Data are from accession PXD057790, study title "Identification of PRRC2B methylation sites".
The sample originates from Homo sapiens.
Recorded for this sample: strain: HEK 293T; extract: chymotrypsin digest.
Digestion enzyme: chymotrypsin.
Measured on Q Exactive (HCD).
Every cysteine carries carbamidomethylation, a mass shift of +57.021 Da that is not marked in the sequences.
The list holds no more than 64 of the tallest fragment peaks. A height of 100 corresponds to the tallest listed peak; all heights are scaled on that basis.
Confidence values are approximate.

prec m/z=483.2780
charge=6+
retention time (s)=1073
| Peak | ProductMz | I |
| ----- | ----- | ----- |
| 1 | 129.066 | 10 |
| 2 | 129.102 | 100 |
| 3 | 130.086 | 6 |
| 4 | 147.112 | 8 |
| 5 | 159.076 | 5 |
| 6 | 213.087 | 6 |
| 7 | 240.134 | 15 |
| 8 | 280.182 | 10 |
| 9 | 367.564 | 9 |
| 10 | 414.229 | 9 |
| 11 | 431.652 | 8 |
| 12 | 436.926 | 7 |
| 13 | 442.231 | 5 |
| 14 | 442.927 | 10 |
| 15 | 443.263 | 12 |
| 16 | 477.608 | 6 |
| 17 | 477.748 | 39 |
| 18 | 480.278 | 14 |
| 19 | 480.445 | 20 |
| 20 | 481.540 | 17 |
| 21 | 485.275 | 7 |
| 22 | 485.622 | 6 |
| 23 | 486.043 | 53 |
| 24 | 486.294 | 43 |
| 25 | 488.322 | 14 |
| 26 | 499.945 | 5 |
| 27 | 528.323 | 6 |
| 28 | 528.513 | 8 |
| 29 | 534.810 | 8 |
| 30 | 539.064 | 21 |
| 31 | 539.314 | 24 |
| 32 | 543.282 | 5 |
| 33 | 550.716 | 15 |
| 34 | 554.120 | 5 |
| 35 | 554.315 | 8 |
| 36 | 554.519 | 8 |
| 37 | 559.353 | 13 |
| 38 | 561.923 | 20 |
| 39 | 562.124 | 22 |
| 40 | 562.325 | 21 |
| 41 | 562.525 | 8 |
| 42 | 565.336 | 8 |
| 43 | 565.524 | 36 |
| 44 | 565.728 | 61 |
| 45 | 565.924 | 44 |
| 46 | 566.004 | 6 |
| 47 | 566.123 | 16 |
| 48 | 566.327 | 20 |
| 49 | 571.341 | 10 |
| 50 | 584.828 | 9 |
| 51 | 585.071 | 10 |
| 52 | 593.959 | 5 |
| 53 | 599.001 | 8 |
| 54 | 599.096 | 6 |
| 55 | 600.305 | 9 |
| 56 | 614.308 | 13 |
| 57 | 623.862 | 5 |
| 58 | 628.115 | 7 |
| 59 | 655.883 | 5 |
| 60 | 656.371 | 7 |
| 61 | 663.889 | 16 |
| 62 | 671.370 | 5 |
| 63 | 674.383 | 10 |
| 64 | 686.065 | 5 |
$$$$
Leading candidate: AGEKVEKPDTKEKKPEAKKVDAGGKVK (prob. 99%)
Elemental formula: C126H220N36O41
Monoisotopic mass: 2893.6237 Da
Intensity explained: 37%
Backbone bonds with an ion: 14 of 26
Protein: Large ribosomal subunit protein eL6 (RPL6, Q02878)
Residues: 2-28
Taxon: Homo sapiens
Neutral mass: 2893.624 Da
Order not shown by the fragments: A1-G2, E3-V5, K7-P8, T10-K11, P15-E16, A17-V20, G23-V26
Annotated peaks: 129.102 (y1-H2O); 477.748 (b9++); 480.445 (precursor-NH3^6); 663.889 (y13++); 488.322 (y5); 480.278 (precursor-H2O^6); 559.353 (y6); 614.308 (b6); 443.263 (y13+++ isotope); 280.182 (y6++); 674.383 (y7); 442.927 (y13+++); 571.341 (y16+++); 129.066 (b2); 367.564 (y11+++); 147.112 (y1); 599.001 (b16+++); 485.275 (b5); 656.371 (y7-H2O); 130.086 (y1-NH3); 528.323 (y15+++); 485.622 (y14+++); 686.065 (y19+++); 442.231 (KPDT internal)